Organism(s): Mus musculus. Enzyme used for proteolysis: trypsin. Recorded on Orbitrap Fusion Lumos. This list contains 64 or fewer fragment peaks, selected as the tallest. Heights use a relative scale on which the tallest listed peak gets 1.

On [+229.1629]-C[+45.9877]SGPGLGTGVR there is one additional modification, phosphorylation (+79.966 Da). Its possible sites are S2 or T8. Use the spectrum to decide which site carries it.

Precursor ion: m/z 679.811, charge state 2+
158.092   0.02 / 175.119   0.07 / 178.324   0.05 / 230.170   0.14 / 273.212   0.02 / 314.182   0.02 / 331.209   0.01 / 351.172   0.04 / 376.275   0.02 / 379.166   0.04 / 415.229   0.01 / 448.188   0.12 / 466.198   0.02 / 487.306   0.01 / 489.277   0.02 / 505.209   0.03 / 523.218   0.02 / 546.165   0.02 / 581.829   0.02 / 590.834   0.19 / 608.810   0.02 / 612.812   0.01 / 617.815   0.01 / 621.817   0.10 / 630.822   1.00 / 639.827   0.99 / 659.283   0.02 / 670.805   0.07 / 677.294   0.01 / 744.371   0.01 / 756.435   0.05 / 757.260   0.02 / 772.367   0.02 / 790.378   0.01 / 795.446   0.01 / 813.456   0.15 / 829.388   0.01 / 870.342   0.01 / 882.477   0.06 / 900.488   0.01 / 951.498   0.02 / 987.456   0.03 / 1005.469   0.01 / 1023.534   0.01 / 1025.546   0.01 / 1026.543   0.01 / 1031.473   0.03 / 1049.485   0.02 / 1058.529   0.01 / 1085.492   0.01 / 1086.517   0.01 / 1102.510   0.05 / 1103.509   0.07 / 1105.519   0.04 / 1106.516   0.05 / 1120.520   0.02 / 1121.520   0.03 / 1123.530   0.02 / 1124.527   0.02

Compatible with y8 at 756.435, b5 at 757.260 and y9 at 813.456: S2. Not compatible: T8. The modification is placed on S2, which gives [+229.1629]-C[+45.9877]S[+79.9663]GPGLGTGVR.

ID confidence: 99%
Annotation:
parent-H3PO4++: 630.822
y9: 813.456
intact tag: 230.170
b2-H3PO4: 448.188
y1: 175.119
parent-H2O++: 670.805
y10-H3PO4: 882.477
y8: 756.435
b1: 379.166
a1: 351.172
b3-H3PO4: 505.209
b9-H3PO4: 987.456
b5: 757.260
b2: 546.165
y5: 489.277
b6-H3PO4: 772.367
y1-NH3: 158.092
b5-H3PO4: 659.283
y3-NH3: 314.182
b7-H3PO4: 829.388
b6: 870.342
y3: 331.209
b10-H3PO4: 1086.517
y9-H2O: 795.446
y4-NH3: 415.229